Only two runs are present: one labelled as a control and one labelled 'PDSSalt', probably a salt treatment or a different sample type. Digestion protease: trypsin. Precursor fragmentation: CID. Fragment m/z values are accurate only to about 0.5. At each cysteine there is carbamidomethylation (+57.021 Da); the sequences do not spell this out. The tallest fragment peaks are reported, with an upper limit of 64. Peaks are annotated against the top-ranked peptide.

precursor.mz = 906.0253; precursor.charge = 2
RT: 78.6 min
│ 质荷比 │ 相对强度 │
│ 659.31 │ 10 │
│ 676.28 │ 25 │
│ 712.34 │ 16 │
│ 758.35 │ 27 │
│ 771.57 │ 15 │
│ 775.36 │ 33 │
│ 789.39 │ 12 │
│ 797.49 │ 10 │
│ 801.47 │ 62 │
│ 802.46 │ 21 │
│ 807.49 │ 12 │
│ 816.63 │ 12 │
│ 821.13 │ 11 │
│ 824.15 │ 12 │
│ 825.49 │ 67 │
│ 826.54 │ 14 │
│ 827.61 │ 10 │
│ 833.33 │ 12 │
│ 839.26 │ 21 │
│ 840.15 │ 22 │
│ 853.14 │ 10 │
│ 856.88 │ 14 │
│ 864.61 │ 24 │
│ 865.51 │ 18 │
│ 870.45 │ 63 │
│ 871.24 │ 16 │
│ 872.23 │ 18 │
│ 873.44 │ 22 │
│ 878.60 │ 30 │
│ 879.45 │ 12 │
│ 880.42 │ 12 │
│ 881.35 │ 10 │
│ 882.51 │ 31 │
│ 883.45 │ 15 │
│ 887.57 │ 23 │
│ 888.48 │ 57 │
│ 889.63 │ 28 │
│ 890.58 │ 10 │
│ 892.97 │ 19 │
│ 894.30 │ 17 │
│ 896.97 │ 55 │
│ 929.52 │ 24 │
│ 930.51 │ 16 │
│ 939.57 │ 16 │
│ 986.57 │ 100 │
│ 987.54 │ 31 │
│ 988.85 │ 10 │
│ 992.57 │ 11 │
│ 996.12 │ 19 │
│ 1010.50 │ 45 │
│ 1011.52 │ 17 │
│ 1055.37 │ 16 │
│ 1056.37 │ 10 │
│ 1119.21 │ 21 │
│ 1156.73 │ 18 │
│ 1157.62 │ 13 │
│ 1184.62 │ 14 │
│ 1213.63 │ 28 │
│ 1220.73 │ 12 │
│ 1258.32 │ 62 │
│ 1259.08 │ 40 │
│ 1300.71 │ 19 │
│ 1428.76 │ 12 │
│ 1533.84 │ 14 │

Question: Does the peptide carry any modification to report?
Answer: No, there is none to report.

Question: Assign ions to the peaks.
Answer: 801.47 -> y7; 929.52 -> y8 +Q; 986.57 -> y9 +G; 1156.73 -> y11 +GI; 1213.63 -> y12 +G; 1300.71 -> y13 +S; 1428.76 -> y15 +GA; 771.57 -> y16++ +L; 821.13 -> y17++ +V; 712.34 -> b9; 825.49 -> b10 +I; 882.51 -> b11 +G; 1010.50 -> b12 +Q; 1220.73 -> b14 +PL; 1533.84 -> b17 +SLL; 807.49 -> b10-H2O; 992.57 -> b12-H2O; 797.49 -> a10; 896.97 -> precursor-H2O++; 802.46 -> y7 isotope; 826.54 -> b10 isotope; 883.45 -> b11 isotope; 930.51 -> y8 isotope; 987.54 -> y9 isotope; 1011.52 -> b12 isotope; 1157.62 -> y11 isotope

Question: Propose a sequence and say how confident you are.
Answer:
- VAVLGASGGIGQPLSLLMK, 99%

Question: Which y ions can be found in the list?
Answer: y7, y8, y9, y11, y12, y13, y15, y16 and y17.

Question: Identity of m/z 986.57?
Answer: Peak m/z 986.57 -> y9: the last 9 residues (GQPLSLLMK), charge 1+.